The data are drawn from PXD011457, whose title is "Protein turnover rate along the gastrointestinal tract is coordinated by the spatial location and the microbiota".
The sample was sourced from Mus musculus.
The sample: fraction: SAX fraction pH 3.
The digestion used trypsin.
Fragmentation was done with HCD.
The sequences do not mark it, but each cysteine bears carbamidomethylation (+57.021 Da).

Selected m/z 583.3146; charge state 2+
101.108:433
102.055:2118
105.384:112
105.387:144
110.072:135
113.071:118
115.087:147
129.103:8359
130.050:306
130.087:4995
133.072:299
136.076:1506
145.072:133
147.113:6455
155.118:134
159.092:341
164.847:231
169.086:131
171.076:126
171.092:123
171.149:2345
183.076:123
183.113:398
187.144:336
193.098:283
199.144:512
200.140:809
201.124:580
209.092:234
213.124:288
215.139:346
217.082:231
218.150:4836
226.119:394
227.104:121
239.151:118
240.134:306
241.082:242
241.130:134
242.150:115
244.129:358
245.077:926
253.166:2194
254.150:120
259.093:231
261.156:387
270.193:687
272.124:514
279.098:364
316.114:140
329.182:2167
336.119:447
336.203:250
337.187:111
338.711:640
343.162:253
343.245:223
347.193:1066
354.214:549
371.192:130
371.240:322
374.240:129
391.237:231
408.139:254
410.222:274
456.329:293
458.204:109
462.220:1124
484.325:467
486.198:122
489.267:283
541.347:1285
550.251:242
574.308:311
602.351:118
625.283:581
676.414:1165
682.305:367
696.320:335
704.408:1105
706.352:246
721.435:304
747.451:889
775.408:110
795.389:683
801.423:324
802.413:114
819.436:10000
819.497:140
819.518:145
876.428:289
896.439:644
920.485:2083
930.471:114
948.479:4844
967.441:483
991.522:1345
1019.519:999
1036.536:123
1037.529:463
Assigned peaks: y1 147.113; y2 218.150; y3 347.193; y4 462.220; y5 625.283; y6 682.305; y7 795.389; y8 896.439; b2 270.193; b3 371.240; b4 484.325; b5 541.347; b6 704.408; b7 819.436; b7++ 410.222; b8 948.479; b9 1019.519; y1-H2O 129.103; y1-NH3 130.087; y2-H2O 200.140; y2-NH3 201.124; y3-H2O 329.182; b2-NH3 253.166; b3-NH3 354.214; b7-H2O 801.423; b7-NH3 802.413; b8-H2O 930.471; a3 343.245; a4 456.329; a6 676.414; a8 920.485; a9 991.522; parent-H2O++ 574.308; int TL-CO 187.144; int TL 215.139; int DE-CO 217.082; int DE 245.077; int YD 279.098; int DEA 316.114; int GYD 336.119; int YDE 408.139; K immonium 101.108; E immonium 102.055; Y immonium 136.076
ID: LRTLGYDEAK
Match confidence: 99%
Modified residues: none
Formula: C51H84N14O17
Error: +0.7 ppm
Explained intensity: 81%
Bond coverage: 8 of 9
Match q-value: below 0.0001
Precursor neutral mass: 1164.615 Da